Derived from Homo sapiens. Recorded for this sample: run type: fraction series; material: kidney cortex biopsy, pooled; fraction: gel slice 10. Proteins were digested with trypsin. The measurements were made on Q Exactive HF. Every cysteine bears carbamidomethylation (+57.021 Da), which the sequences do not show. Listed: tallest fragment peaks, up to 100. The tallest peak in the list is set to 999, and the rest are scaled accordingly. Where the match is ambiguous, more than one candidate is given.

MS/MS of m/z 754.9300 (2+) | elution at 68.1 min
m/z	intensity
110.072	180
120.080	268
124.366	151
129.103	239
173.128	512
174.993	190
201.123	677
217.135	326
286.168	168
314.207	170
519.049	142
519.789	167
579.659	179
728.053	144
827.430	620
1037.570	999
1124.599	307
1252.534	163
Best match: SILASPLGFYTALR (90%)
PTMs: none
Elemental formula: C71H113N17O19
Theoretical neutral mass: 1507.8399 Da
Error: +3.7 ppm
Protein: Transforming growth factor beta activator LRRC32 (LRRC32, Q14392)
Protein's organism: Homo sapiens
Order not shown by the fragments: S1-I2, P6-L7, G8-R14
Labelled peaks: y(9) (1037.570) | b(2) (201.123) | y(7) (827.430) | a(2) (173.128) | y(10) (1124.599) | imm(F) (120.080) | b(3) (314.207)